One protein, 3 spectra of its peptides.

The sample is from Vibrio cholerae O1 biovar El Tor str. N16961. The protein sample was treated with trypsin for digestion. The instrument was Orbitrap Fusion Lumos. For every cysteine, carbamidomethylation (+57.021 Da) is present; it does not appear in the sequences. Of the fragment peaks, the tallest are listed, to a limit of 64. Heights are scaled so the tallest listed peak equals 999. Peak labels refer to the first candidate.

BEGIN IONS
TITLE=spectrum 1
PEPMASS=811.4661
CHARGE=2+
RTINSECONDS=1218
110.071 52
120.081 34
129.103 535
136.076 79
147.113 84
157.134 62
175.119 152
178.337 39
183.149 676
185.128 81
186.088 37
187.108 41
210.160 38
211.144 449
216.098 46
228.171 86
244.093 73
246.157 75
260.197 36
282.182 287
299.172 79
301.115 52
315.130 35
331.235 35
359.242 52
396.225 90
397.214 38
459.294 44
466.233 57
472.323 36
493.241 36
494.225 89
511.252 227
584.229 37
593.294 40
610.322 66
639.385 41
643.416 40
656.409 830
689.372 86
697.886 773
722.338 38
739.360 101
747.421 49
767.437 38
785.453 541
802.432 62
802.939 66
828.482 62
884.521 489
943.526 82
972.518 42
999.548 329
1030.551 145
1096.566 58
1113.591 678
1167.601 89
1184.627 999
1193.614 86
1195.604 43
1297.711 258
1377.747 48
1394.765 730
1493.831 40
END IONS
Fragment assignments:
* 175.119 = y(1)+ +R
* 246.157 = y(2)+ +A
* 359.242 = y(3)+ +I
* 472.323 = y(4)+ +L
* 656.409 = y(6)+ +PS
* 785.453 = y(7)+ +E
* 884.521 = y(8)+ +V
* 999.548 = y(9)+ +D
* 1113.591 = y(10)+ +N
* 1184.627 = y(11)+ +A
* 1297.711 = y(12)+ +L
* 1394.765 = y(13)+ +P
* 697.886 = y(13)++
* 1493.831 = y(14)+ +V
* 747.421 = y(14)++
* 228.171 = b(2)+ +KV
* 639.385 = y(6)-NH3+
* 767.437 = y(7)-H2O+
* 1096.566 = y(10)-NH3+
* 1167.601 = y(11)-NH3+
* 1377.747 = y(13)-NH3+
* 689.372 = y(13)-NH3++
* 210.160 = b(2)-H2O+
* 211.144 = b(2)-NH3+
* 157.134 = internal LA-CO
* 185.128 = internal LA
* 186.088 = internal AN
* 282.182 = internal PLA
* 299.172 = internal LAN
* 301.115 = internal AND
* 396.225 = internal PLAN
* 511.252 = internal PLAND
* 610.322 = internal PLANDV
Top candidate: KVPLANDVEPSLIAR (confidence 0.99)

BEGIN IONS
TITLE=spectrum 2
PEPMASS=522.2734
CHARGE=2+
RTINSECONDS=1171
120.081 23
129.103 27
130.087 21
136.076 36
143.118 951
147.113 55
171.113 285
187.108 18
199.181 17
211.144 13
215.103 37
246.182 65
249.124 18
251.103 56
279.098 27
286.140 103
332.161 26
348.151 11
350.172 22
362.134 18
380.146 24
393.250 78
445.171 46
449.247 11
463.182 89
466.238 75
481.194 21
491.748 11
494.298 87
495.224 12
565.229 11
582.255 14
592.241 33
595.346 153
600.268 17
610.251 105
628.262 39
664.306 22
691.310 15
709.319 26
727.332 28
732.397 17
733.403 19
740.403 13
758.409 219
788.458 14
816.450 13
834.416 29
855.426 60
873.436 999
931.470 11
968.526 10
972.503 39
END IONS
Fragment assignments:
* 147.113 = y(1)+ +K
* 246.182 = y(2)+ +V
* 393.250 = y(3)+ +F
* 494.298 = y(4)+ +T
* 595.346 = y(5)+ +T
* 758.409 = y(6)+ +Y
* 873.436 = y(7)+ +D
* 972.503 = y(8)+ +V
* 171.113 = b(2)+ +AV
* 286.140 = b(3)+ +D
* 129.103 = y(1)-H2O+
* 130.087 = y(1)-NH3+
* 740.403 = y(6)-H2O+
* 855.426 = y(7)-H2O+
* 143.118 = a(2)+
* 187.108 = internal VD-CO
* 215.103 = internal VD
* 249.124 = internal TF
* 251.103 = internal DY-CO
* 279.098 = internal DY
* 332.161 = internal TTF-H2O
* 350.172 = internal TTF
* 362.134 = internal DYT-H2O
* 380.146 = internal DYT
* 481.194 = internal DYTT
* 120.081 = imm(F)
* 136.076 = imm(Y)
Top candidate: AVDYTTFVK (confidence 0.99)

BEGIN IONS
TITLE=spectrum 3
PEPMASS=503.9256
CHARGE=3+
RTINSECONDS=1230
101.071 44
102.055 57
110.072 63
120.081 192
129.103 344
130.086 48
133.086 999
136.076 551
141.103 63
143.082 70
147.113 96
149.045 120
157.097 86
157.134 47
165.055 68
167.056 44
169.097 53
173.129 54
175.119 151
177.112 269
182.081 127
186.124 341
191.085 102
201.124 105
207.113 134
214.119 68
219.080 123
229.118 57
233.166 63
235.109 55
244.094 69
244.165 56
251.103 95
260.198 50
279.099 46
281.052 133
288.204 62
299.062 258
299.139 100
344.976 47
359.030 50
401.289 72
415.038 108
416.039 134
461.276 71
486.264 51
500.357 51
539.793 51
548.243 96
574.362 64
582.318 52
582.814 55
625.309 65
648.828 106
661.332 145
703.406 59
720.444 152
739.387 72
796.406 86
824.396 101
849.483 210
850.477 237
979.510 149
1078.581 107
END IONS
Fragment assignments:
* 147.113 = y(1)+ +K
* 461.276 = y(4)+ +AKD
* 574.362 = y(5)+ +L
* 703.406 = y(6)+ +E
* 850.477 = y(7)+ +F
* 979.510 = y(8)+ +E
* 1078.581 = y(9)+ +V
* 539.793 = y(9)++
* 648.828 = y(11)++ +SM
* 214.119 = b(2)+ +NV
* 129.103 = y(1)-H2O+
* 130.086 = y(1)-NH3+
* 186.124 = a(2)+
* 102.055 = imm(E)
* 120.081 = imm(F)
Top candidate: NVSMVEFELAKDK (confidence 0.99)

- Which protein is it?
  ATP-dependent zinc metalloprotease FtsH (ftsH, Q9KU86).

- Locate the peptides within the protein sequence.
  AVDYTTFVK (34-42), KVPLANDVEPSLIAR (341-355), NVSMVEFELAKDK (383-395).

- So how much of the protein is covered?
  37 out of 651 residues (6%).